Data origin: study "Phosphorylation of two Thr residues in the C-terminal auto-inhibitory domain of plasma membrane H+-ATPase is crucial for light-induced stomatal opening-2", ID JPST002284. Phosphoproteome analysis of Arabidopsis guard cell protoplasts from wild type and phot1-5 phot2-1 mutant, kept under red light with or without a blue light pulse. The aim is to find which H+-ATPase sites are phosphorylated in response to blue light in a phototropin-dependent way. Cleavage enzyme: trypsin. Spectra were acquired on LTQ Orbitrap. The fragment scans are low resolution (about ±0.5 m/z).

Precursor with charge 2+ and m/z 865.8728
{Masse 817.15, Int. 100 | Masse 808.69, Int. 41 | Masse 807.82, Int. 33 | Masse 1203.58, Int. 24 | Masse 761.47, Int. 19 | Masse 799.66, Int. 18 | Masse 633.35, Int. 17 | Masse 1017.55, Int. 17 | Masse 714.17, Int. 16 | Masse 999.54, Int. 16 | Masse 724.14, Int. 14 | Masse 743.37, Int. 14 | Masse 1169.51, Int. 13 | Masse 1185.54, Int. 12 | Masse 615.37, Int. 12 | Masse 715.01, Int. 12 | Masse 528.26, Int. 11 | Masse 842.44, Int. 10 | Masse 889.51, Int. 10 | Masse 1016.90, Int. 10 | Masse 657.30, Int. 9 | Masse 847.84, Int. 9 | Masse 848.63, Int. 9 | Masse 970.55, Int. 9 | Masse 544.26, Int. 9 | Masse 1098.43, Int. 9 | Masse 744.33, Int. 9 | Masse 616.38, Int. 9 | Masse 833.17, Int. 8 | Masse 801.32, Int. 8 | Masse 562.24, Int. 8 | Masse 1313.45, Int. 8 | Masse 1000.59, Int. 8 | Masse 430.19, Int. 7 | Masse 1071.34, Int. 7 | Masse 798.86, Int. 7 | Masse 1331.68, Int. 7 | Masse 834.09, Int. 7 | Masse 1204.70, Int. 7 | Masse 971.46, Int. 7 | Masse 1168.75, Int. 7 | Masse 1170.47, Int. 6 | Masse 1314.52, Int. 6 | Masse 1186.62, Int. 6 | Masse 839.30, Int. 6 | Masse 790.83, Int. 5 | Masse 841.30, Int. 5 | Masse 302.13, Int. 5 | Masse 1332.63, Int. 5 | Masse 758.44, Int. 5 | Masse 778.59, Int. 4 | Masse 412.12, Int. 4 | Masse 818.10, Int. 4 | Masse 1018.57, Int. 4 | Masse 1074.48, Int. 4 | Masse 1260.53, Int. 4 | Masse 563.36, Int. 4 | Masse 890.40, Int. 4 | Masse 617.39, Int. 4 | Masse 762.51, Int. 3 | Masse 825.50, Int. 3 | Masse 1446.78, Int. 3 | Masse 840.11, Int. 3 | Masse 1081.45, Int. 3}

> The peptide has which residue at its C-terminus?
Valine [V].

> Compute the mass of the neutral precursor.
1729.731 Da; that is (m/z − 1.00728) times 2.

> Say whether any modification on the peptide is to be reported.
Yes, list phosphorylation on S14.

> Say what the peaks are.
528.26: y5
657.30: y6 +E
714.17: y7 +G
842.44: y8 +Q
970.55: y9 +Q
1098.43: y10 +Q
1169.51: y11 +A
801.32: y14++ +RYL
562.24: b4
633.35: b5 +A
761.47: b6 +Q
889.51: b7 +Q
1017.55: b8 +Q
1074.48: b9 +G
1203.58: b10 +E
1260.53: b11 +G
1331.68: b12 +A
1446.78: b13 +D
724.14: b13++
807.82: b14++ +S[+79.9663]
302.13: y3-H3PO4
430.19: y5-H3PO4
1081.45: y10-NH3
544.26: b4-H2O
615.37: b5-H2O
743.37: b6-H2O
999.54: b8-H2O
1185.54: b10-H2O
758.44: b14-H3PO4++
817.15: p-H3PO4++
563.36: b4 isotope
762.51: b6 isotope
890.40: b7 isotope
971.46: y9 isotope
1018.57: b8 isotope
1170.47: y11 isotope
1204.70: b10 isotope
1332.63: b12 isotope

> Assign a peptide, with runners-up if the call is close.
ERYLAQQQGEGADS[+79.9663]V
Estimated probability: 0.99

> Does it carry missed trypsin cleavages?
Number missed: 1, directly after R2.

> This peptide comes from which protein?
Vesicle-associated protein 4-2 (PVA42, Q8VYN2), residues 281 to 295 (not unique: other genes encoding it, 1).

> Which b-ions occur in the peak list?
b4, b5, b6, b7, b8, b9, b10, b11, b12, b13 and b14.

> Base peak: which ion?
The annotation at m/z 817.15 is p-H3PO4++, which stands for the whole peptide after loss of phosphoric acid.